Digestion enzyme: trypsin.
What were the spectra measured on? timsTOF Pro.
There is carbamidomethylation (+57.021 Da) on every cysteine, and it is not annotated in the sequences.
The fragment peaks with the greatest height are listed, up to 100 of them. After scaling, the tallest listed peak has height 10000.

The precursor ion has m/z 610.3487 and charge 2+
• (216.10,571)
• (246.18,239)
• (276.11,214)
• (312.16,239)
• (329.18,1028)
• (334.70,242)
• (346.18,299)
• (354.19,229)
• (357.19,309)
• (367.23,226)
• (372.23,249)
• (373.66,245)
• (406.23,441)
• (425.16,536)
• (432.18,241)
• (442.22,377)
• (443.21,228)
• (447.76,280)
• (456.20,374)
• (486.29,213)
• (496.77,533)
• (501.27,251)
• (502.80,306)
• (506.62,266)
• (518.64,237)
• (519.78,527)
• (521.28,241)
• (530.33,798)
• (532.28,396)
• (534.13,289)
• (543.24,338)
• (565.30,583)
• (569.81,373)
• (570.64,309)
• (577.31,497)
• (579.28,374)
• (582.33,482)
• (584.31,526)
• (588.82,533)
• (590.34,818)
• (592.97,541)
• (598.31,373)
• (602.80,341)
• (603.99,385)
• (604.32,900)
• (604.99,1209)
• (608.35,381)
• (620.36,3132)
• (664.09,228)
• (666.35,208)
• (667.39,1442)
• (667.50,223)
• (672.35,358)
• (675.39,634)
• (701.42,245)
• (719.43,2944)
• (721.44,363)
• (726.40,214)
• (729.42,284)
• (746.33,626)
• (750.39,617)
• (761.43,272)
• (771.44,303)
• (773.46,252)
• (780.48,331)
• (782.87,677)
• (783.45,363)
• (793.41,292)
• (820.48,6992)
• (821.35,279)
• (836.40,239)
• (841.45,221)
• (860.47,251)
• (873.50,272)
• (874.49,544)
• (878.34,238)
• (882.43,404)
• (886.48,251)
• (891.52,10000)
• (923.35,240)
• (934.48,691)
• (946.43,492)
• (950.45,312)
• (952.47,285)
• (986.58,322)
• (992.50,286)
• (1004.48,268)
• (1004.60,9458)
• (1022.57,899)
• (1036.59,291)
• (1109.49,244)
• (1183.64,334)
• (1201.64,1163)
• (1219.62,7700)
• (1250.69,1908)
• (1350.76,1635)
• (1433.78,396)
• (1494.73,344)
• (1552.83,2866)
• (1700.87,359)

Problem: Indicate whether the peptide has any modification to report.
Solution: Negative.

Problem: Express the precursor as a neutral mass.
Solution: The expression (m/z − 1.00728) × 2 evaluates to 1218.683 Da.

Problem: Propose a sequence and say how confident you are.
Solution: SQIATVTLSATK
ID confidence: 0.99
Could also be: nothing close

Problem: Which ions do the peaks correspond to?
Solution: 406.23 [y4+]; 620.36 [y6+]; 719.43 [y7+]; 820.48 [y8+]; 891.52 [y9+]; 1004.60 [y10+]; 502.80 [y10++]; 329.18 [b3+]; 501.27 [b5+]; 701.42 [y7-H2O+]; 873.50 [y9-H2O+]; 874.49 [y9-NH3+]; 986.58 [y10-H2O+]; 312.16 [b3-NH3+]; 582.33 [b6-H2O+]
Probable co-eluting peptide: QM[Oxidation]TTVLDQNIHNVAVK [z=3] - 246.18 [y2+]; 530.33 [y5+]; 667.39 [y6+]; 780.48 [y7+]; 1022.57 [y9+]; 1250.69 [y11+]